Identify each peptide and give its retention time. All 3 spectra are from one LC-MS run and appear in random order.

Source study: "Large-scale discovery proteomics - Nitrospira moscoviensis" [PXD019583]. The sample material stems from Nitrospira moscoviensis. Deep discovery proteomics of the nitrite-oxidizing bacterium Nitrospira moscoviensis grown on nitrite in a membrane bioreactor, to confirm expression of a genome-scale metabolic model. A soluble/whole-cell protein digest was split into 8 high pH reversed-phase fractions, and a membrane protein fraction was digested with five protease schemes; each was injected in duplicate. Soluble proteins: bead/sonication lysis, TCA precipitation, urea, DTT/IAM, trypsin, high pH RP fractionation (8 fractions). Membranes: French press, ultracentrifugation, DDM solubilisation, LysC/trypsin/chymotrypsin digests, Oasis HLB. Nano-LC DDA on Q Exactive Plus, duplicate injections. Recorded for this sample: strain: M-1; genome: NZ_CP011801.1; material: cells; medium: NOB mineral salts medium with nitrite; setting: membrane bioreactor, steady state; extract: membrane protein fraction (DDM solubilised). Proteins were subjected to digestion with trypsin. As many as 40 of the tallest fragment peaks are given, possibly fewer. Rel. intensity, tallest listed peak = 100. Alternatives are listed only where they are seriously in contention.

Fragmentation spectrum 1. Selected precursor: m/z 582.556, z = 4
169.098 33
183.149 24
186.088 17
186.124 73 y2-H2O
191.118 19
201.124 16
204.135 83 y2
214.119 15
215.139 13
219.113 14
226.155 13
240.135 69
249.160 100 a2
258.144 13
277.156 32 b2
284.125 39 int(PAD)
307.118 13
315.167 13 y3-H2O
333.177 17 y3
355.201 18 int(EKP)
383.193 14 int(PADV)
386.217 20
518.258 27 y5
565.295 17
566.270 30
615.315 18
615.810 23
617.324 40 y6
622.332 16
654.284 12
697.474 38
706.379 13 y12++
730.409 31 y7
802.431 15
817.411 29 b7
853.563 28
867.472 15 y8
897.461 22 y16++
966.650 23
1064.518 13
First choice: YLEKPADVKETWHLVNAEGK (confident)
Eluted at 22.0 min

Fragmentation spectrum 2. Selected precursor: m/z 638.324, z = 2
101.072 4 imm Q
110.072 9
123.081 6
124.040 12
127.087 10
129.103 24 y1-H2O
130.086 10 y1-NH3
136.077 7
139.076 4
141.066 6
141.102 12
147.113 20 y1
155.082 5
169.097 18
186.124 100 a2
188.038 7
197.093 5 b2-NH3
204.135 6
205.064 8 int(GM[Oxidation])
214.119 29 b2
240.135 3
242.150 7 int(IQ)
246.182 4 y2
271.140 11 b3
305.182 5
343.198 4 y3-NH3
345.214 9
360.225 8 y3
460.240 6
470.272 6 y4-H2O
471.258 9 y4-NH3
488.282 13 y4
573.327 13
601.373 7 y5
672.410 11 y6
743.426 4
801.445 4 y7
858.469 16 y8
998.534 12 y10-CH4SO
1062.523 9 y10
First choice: NVGM[Oxidation]GEAIQNVK (confident)
Eluted at 12.0 min

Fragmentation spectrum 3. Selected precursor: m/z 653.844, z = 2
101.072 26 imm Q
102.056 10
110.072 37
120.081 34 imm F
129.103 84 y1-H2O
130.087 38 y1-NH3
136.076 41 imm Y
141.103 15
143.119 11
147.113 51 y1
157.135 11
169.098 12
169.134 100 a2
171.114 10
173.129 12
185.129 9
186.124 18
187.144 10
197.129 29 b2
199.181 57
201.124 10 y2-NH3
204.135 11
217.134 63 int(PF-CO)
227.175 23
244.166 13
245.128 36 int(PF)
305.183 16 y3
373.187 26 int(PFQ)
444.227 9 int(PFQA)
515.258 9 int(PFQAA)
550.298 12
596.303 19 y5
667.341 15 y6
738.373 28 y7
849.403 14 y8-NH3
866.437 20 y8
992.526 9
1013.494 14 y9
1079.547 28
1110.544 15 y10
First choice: PVPFQAAYQSAK (confident)
Eluted at 19.8 min